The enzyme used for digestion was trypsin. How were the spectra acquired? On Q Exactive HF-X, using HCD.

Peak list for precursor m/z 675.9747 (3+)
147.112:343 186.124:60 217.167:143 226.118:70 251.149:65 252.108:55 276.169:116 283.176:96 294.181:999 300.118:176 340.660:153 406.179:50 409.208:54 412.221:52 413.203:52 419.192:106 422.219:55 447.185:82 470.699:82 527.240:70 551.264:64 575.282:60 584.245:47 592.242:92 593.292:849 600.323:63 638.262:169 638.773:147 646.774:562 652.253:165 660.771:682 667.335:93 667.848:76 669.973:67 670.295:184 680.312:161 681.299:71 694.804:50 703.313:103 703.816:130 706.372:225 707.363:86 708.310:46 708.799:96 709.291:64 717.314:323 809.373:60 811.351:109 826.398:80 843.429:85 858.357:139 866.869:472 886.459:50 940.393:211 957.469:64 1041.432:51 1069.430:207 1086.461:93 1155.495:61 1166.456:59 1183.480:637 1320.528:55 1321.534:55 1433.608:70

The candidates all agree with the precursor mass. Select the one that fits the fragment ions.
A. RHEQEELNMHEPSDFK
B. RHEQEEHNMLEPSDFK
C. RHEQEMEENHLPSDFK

Result: C, RHEQEMEENHLPSDFK.

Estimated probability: 98%
Interpreted peaks: 147.112 [y1] | 251.149 [int(HL)] | 252.108 [int(NH)] | 276.169 [y2-18] | 294.181 [y2] | 300.118 [int(PSD)] | 340.660 [b5^2+] | 406.179 [b6^2+] | 409.208 [y3] | 413.203 [int(LPSD)] | 422.219 [y7^2+] | 447.185 [int(PSDF)] | 470.699 [b7^2+] | 551.264 [b4] | 575.282 [y5-18] | 592.242 [b9^2+] | 593.292 [y5] | 652.253 [b10-17^2+] | 660.771 [b10^2+] | 669.973 [p-18^3+] | 670.295 [p-17^3+] | 680.312 [b5] | 706.372 [y6] | 708.310 [b11-18^2+] | 708.799 [b11-17^2+] | 717.314 [b11^2+] | 811.351 [b6] | 826.398 [y7-17] | 843.429 [y7] | 858.357 [b14-17^2+] | 866.869 [b14^2+] | 940.393 [b7] | 957.469 [y8] | 1041.432 [a8] | 1069.430 [b8] | 1166.456 [b9-17] | 1183.480 [b9] | 1320.528 [b10] | 1321.534 [b10 13C] | 1433.608 [b11]